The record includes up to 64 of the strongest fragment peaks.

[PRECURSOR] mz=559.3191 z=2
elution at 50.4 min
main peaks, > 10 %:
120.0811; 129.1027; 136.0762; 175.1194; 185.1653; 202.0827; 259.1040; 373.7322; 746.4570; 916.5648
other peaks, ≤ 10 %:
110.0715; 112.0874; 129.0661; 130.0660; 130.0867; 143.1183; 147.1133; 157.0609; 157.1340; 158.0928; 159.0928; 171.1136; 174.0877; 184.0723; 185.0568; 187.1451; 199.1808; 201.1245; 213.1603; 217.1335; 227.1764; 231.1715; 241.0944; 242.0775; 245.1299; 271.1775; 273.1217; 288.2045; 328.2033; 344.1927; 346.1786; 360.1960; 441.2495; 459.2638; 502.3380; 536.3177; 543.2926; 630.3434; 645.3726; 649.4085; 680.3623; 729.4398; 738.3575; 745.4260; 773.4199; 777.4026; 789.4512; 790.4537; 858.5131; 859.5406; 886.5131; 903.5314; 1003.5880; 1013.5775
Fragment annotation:
* 112.09 = immonium R-NH3
* 120.08 = immonium F
* 143.12 = internal-GI-CO
* 158.09 = y1-NH3
* 171.11 = internal-GI
* 174.09 = a2
* 175.12 = y1
* 184.07 = b2-H2O
* 185.06 = b2-NH3
* 199.18 = internal-II-CO
* 202.08 = b2
* 217.13 = internal-PF-CO
* 227.18 = internal-II
* 241.09 = b3-H2O
* 242.08 = b3-NH3
* 245.13 = internal-PF
* 259.10 = b3
* 271.18 = y2-NH3
* 288.20 = y2
* 346.18 = internal-PFT
* 373.73 = y6++
* 459.26 = internal-IPFT
* 502.34 = y4
* 649.41 = y5
* 746.46 = y6
* 859.54 = y7
* 916.56 = y8
* 1003.59 = y9
Rank 1: NSGIPFTIIR
Assignment confidence: 70%
Other possibilities: NSGLPFTIIR, probability 30%
These differ only by I and L, which have the same mass.
Measured neutral mass: 1116.624 Da

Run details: Digested with trypsin. The experiment used HCD for fragmentation.